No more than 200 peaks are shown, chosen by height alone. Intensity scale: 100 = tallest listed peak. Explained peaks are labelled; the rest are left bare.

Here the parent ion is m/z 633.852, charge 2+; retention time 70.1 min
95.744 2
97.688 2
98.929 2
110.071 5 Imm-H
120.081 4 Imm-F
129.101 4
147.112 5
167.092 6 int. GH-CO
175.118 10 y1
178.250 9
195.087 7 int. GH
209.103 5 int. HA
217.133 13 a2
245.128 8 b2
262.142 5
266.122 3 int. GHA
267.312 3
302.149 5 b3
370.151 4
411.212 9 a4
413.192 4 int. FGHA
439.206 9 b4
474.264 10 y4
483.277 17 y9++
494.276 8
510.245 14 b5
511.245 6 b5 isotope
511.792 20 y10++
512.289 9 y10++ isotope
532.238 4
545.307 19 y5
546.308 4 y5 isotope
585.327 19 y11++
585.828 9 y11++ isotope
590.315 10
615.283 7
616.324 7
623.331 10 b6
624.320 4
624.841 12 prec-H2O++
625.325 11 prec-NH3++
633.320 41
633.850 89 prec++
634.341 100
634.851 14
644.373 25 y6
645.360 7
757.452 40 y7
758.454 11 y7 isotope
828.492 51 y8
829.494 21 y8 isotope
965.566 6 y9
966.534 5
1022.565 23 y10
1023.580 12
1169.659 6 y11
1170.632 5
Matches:
1) PFGHALVAGIER (99%)
Formula: C58H91N17O15
Calculated monoisotopic mass: 1265.6881 Da
Explained intensity: 67%
Backbone bonds with an ion: 9 of 11
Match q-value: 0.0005
Neutral mass: 1265.689 Da
Cleavage: one end was not made by the enzyme
Order not shown by the fragments: G9-E11

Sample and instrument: For digestion, trypsin was used. Tandem mass spectra were obtained by HCD.